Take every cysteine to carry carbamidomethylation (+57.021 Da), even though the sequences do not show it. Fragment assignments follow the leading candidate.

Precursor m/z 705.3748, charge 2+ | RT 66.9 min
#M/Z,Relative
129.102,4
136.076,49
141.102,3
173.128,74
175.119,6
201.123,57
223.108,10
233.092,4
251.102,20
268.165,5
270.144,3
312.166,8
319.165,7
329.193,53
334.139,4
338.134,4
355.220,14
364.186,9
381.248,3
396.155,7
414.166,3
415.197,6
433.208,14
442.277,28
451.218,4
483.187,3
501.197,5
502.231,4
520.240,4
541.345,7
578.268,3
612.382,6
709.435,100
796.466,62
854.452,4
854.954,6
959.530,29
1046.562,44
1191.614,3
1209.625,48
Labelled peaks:
175.119: y1 +R
329.193: y3 +PG
442.277: y4 +I
541.345: y5 +V
612.382: y6 +A
709.435: y7 +P
355.220: y7^2+
796.466: y8 +S
959.530: y9 +Y
1046.562: y10 +S
1209.625: y11 +Y
201.123: b2 +TV
364.186: b3 +Y
451.218: b4 +S
312.166: y3-NH3
1191.614: y11-H2O
433.208: b4-H2O
173.128: a2
223.108: internal YS-CO
233.092: internal YS-H2O
251.102: internal YS
268.165: internal PAV
338.134: internal SYS
381.248: internal PAVI
396.155: internal YSY-H2O
414.166: internal YSY
501.197: internal YSYS
136.076: Imm-Y
Top hit: TVYSYSPAVIPGR (confidence 99%)
PTMs: none; Mass error: -0.0 ppm; Explained intensity: 93%; Cleavages seen: 10 of 12; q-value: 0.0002; Neutral mass: 1408.735 Da; Order not fixed by the main ion series: T1-V2, P11-G12

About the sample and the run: Biological source: Phaffia rhodozyma. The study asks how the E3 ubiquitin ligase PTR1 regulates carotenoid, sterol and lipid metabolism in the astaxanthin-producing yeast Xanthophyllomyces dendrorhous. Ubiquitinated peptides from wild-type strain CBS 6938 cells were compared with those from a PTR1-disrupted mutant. Conditions of this sample: strain: CBS 6938; genotype: wild type; material: cells; time: 12 h culture; extract: K-ε-GG ubiquitin remnant peptide enrichment. Protease for the digest: trypsin. Recorded with HCD fragmentation (instrument: Q Exactive HF-X).